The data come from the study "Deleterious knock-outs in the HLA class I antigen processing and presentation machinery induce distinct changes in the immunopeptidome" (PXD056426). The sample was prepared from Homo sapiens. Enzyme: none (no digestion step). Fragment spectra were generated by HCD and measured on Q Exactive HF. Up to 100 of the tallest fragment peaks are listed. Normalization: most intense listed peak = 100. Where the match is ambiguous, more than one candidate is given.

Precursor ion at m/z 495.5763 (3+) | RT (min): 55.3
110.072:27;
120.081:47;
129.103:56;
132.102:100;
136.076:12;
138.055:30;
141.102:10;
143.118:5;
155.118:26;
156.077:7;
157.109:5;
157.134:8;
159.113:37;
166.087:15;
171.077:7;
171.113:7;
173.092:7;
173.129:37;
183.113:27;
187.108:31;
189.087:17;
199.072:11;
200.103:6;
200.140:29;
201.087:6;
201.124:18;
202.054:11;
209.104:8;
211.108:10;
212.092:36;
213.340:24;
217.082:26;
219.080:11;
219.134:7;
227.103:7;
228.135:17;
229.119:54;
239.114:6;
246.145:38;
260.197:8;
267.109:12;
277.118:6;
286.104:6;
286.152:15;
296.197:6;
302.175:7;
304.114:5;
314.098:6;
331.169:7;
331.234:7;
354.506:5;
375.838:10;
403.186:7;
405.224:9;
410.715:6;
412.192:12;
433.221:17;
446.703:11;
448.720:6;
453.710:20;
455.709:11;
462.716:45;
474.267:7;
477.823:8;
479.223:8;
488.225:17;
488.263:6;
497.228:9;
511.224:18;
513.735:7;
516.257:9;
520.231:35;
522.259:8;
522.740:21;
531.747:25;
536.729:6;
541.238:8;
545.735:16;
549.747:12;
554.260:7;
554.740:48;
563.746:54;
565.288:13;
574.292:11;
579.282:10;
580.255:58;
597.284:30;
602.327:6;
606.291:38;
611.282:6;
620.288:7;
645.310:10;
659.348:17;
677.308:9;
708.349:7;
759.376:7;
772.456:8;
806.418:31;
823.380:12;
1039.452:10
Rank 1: REFM(+15.99)KDTDSINL - 99%
Modified residues: oxidation on M4; Chemical formula: C62H101N17O23S; Monoisotopic mass: 1483.6977 Da; Share of listed intensity explained: 40%; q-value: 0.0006; Species: Homo sapiens; Stretches of unproven order: R1-E2
Peaks accounted for: 120.081 = Imm-F, 132.102 = y1, 228.135 = y2-H2O, 229.119 = y2-NH3, 246.145 = y2, 286.104 = internal TDS-H2O, 286.152 = b2, 304.114 = internal TDS, 403.186 = b6-H2O++, 405.224 = a3, 412.192 = b6++, 433.221 = b3, 453.710 = b7-H2O++, 462.716 = b7++, 511.224 = b8-H2O++, 516.257 = b4-CH4SO, 520.231 = b8++, 554.740 = b9-H2O++, 563.746 = b9++, 580.255 = b4, 611.282 = b10-H2O++, 620.288 = b10++, 645.310 = y6-NH3, 677.308 = b11++, 708.349 = b5, 759.376 = b6-CH4SO, 823.380 = b6, 1039.452 = b8